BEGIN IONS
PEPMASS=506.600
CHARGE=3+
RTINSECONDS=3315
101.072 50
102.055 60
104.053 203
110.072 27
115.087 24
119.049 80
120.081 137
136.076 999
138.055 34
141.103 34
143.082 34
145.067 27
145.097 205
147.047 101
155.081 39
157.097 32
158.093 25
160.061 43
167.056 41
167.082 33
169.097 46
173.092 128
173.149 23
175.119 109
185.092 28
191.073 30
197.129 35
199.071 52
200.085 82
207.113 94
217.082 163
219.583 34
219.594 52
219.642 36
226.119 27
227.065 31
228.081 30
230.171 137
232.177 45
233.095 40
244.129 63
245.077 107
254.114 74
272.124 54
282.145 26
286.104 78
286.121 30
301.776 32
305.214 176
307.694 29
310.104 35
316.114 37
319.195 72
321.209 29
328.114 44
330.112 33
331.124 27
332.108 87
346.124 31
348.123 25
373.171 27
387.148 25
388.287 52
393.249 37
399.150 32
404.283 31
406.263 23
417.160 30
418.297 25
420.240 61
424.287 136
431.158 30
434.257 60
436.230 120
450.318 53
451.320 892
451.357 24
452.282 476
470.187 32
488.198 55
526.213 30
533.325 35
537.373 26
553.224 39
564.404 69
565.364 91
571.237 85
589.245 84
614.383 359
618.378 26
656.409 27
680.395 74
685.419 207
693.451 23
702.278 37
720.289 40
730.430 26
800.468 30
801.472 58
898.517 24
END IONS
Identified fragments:
y1 +K[TMTpro]	451.32
y2 +Y	614.38
y2^2	307.69
y3 +A	685.42
b2 +TA	173.09
b3 +A	244.13
b4 +E	373.17
b5 +D	488.20
b6 +T	589.25
b7 +M	720.29
b2-H2O	155.08
b3-H2O	226.12
b5-H2O	470.19
b6-H2O	571.24
b7-H2O	702.28
a2	145.10
internal AA-CO	115.09
internal AA	143.08
internal DT-H2O	199.07
internal DT	217.08
internal ED-H2O	227.07
internal TM	233.10
internal ED	245.08
internal AAE-H2O	254.11
internal AAE	272.12
internal AED	316.11
internal EDT-H2O	328.11
internal DTM-H2O	330.11
internal EDT	346.12
internal DTM	348.12
internal AAED	387.15
internal AEDT	417.16
immonium E	102.06
immonium M	104.05
immonium Y	136.08
intact tag	305.21
Call: TAAEDTMIAYK[TMTpro]
Match confidence: uncertain, 60%
Next best: TAAEDTMLAYK[TMTpro] - outside chance, 35%
I/L variants: identical fragment masses.
Precursor neutral mass: 1516.778 Da

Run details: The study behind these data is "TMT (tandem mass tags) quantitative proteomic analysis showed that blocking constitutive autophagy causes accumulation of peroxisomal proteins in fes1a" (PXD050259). Organism: Arabidopsis thaliana. Digested with trypsin. Run on Q Exactive HF, fragmented with HCD.